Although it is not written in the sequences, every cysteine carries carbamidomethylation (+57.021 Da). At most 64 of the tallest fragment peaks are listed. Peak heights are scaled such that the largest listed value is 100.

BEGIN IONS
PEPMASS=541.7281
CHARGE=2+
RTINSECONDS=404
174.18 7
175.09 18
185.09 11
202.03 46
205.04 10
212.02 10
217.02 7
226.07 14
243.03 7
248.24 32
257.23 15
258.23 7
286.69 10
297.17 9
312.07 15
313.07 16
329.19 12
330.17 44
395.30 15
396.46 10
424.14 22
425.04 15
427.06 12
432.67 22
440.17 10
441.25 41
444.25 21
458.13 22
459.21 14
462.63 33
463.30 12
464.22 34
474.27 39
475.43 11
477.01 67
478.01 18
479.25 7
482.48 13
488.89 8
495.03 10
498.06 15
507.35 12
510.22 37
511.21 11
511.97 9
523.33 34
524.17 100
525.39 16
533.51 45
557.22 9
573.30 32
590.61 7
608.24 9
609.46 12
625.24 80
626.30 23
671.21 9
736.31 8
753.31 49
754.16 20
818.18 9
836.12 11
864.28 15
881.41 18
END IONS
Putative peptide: SNQQDDM[+15.9949]TK
Estimated probability: 0.99
Other candidates: nothing close
Mods: oxidation on M7 | Molecular formula: C40H67N13O20S | Theoretical neutral mass: 1081.4346 Da | Bond coverage: 6 of 8 | Source protein: Translation initiation factor IF-2 (infB, P0A706) | Position in protein: 159-167 | Organism: Escherichia coli | Order not shown by the fragments: S1-N2, T8-K9
Interpreted peaks: 248.24 y2 | 395.30 y3 | 510.22 y4 | 625.24 y5 | 753.31 y6 | 881.41 y7 | 441.25 y7 2+ | 202.03 b2 | 330.17 b3 | 458.13 b4 | 573.30 b5 | 608.24 y5-NH3 | 736.31 y6-NH3 | 185.09 b2-NH3 | 312.07 b3-H2O | 440.17 b4-H2O | 671.21 b6-NH3 | 174.18 a2 | 313.07 b3-NH3 or y5 2+ | 511.21 y4 M+1 | 626.30 y5 M+1 | 754.16 y6 M+1

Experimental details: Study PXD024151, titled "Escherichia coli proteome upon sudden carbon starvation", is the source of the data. Sample source (organism): Escherichia coli. enzyme=trypsin. Measured on LTQ Orbitrap Elite (CID). Fragment m/z values are accurate only to about 0.5.